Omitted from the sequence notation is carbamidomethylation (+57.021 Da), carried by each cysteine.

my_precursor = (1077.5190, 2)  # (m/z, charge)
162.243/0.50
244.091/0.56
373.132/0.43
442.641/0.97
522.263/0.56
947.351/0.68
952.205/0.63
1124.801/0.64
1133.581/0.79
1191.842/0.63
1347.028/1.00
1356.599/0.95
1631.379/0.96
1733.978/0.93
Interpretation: NEELLAQITSEAAFDEAFR [0.60]
Labelled peaks: 522.263 y4, 244.091 b2, 373.132 b3

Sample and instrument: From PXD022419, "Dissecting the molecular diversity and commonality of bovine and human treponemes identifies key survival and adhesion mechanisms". Recorded for this sample: material: cell pellet. enzyme=trypsin. Instrument = Q Exactive.